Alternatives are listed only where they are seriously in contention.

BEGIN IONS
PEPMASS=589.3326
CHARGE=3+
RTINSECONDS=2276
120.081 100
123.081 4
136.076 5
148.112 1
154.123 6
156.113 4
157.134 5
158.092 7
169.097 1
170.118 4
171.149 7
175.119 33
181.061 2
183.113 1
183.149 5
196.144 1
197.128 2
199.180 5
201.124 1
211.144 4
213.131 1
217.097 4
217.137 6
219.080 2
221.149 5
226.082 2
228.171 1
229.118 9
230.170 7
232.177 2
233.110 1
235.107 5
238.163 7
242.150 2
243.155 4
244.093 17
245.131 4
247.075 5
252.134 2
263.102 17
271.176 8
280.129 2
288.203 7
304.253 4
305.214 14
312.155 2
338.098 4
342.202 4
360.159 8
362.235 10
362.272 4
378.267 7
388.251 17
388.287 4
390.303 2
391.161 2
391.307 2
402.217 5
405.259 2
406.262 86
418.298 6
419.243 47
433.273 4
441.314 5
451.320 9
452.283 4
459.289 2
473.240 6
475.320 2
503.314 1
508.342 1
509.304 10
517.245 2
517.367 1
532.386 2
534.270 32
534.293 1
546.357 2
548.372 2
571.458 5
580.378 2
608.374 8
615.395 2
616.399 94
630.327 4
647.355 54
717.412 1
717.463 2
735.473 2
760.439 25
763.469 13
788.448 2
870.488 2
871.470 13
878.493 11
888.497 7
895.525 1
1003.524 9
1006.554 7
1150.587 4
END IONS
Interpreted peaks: 175.119 is y1 | 288.203 is y2 | 419.243 is y3 | 534.270 is y4 | 647.355 is y5 | 760.439 is y6 | 888.497 is y7 | 1003.524 is y8 | 1150.587 is y9 | 406.262 is b1 | 503.314 is b2 | 616.399 is b3 | 763.469 is b4 | 878.493 is b5 | 1006.554 is b6 | 158.092 is y1-NH3 | 271.176 is y2-NH3 | 402.217 is y3-NH3 | 517.245 is y4-NH3 | 630.327 is y5-NH3 | 870.488 is y7-H2O | 871.470 is y7-NH3 | 378.267 is a1 | 475.320 is a2 | 735.473 is a4 | 183.149 is internal PL-CO | 201.124 is internal ID-CO | 211.144 is internal PL | 217.137 is internal ML-CO | 219.080 is internal DM-CO | 229.118 is internal ID | 235.107 is internal FD-CO | 242.150 is internal QI | 244.093 is internal DQ | 245.131 is internal ML | 247.075 is internal DM | 263.102 is internal FD | 342.202 is internal IID | 360.159 is internal IDM | 391.161 is internal FDQ | 473.240 is internal PLFD | 120.081 is Imm-F | 305.214 is cleaved tag
Sequences that fit:
1. [TMTpro]-TPLFDQIIDMLR	99%
Chemical formula: C74[13C]7H133N17[15N]2O22S | Theoretical neutral mass: 1764.9769 Da | Mass error: -0.5 ppm | Share of listed intensity explained: 77% | Cleavages seen: 11 of 11 | Order not fixed by the main ion series: none

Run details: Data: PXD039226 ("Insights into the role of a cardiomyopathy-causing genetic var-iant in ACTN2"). The sample originates from Mus musculus. The study asks how the cardiomyopathy-causing Actn2 p.Met228Thr missense variant affects the developing heart, using homozygous mouse embryos, which die before birth. Ventricles from wild-type and homozygous E15.5 embryos (6 per group) were compared by TMT-labelled quantitative proteomics, multiplexed in a single run. Digest: trypsin. Measurements were performed with Q Exactive HF as the instrument.